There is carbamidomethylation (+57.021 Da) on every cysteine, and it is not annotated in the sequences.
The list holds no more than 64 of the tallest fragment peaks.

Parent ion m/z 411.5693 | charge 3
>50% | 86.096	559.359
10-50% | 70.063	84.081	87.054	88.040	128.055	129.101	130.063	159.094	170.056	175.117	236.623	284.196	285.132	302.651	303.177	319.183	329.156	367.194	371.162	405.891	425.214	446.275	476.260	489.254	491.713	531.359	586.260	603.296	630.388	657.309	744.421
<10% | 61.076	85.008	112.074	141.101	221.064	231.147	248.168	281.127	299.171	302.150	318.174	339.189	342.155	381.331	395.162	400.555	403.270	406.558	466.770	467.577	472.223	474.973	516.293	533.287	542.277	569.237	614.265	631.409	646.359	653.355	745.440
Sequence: KFGLLANWQR (prob. 0.99)
Mods: none | Precursor mass error: +2.8 ppm | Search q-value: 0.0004 | Protein match: Ubiquitin-conjugating enzyme E2 variant 1C (L484_018853, W9S0B5) | Precursor neutral mass: 1231.686 Da | Residues the ladder does not order: K1-L4
Assignments:
ion	m/z
immonium L/I	86.096
b5	559.359
prec-NH3³⁺	405.891
immonium N	87.054
b4	446.275
y4	603.296
y2	303.177
y3	489.254
y3-NH3²⁺	236.623
immonium K-NH3	84.081
immonium W	159.094
y1	175.117
b6	630.388
y5-NH3	657.309
y5-NH3²⁺	329.156
y4-NH3	586.260
a5	531.359
internal-GLL	284.196
y3-NH3	472.223
y4²⁺	302.150
internal-LAN	299.171

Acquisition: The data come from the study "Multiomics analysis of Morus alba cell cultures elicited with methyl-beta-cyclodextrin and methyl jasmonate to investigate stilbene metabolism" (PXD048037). The biological source of the sample is Morus alba. Sample conditions: material: suspension culture cells; extract: total protein, phenol extraction, tryptic digest. Proteolysis: trypsin. Measured on 6550 iFunnel Q-TOF LC/MS (CID).